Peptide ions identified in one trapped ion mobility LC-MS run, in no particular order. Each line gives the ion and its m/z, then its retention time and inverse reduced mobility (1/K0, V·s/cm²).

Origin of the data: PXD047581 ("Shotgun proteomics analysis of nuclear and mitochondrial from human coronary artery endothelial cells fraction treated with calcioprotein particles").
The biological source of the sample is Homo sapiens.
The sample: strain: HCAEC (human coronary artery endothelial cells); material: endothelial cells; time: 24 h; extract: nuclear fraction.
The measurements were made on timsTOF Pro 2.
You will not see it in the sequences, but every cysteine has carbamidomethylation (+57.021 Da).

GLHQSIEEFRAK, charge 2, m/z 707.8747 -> 1/K0 1.024, RT 12.1 min
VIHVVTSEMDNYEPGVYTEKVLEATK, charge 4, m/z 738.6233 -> 1/K0 0.969, RT 37.3 min
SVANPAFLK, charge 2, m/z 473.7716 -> 1/K0 0.809, RT 19.3 min
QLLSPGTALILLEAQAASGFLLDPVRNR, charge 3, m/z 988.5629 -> 1/K0 1.190, RT 54.3 min
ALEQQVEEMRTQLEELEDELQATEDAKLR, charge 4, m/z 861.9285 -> 1/K0 1.054, RT 50.9 min
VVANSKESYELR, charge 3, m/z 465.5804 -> 1/K0 0.790, RT 10.1 min
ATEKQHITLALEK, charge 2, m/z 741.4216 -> 1/K0 1.016, RT 12.5 min
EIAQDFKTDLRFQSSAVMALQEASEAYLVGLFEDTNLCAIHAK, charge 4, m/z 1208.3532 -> 1/K0 1.238, RT 53.4 min
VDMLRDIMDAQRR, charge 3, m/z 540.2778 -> 1/K0 0.809, RT 27.4 min
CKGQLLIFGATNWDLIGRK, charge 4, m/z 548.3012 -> 1/K0 0.807, RT 41.9 min
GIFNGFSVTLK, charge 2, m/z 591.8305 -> 1/K0 0.922, RT 41.1 min
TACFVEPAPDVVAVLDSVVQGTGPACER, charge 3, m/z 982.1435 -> 1/K0 1.165, RT 52.5 min
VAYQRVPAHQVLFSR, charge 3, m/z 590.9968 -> 1/K0 0.861, RT 17.8 min
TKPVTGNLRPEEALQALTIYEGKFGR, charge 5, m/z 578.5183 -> 1/K0 0.871, RT 40.7 min
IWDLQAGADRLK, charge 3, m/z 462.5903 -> 1/K0 0.806, RT 25.9 min
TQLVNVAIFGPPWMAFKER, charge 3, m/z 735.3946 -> 1/K0 0.884, RT 49.3 min
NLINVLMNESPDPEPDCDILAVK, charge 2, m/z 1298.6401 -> 1/K0 1.329, RT 50.1 min
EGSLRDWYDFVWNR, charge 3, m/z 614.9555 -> 1/K0 0.819, RT 44.9 min
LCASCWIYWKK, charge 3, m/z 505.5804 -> 1/K0 0.769, RT 29.4 min
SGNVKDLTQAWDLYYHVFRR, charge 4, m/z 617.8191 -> 1/K0 0.822, RT 41.2 min
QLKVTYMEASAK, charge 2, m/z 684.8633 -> 1/K0 0.983, RT 14.9 min
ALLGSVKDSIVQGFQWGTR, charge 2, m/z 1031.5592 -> 1/K0 1.237, RT 42.6 min
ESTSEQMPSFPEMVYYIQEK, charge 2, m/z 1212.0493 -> 1/K0 1.259, RT 46.9 min
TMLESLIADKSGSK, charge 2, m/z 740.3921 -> 1/K0 1.051, RT 25.6 min
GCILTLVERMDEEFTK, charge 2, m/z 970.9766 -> 1/K0 1.207, RT 47.5 min
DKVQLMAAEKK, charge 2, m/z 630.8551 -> 1/K0 0.930, RT 8.7 min
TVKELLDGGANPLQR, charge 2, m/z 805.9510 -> 1/K0 1.061, RT 26.0 min
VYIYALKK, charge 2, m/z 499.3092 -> 1/K0 0.845, RT 21.3 min
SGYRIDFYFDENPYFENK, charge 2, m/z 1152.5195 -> 1/K0 1.220, RT 42.1 min
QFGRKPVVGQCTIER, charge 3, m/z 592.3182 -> 1/K0 0.855, RT 11.4 min
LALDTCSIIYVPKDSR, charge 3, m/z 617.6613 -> 1/K0 0.925, RT 33.6 min
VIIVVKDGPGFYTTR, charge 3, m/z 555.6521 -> 1/K0 0.855, RT 28.6 min
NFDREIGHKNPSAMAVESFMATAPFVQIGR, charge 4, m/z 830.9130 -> 1/K0 1.016, RT 43.2 min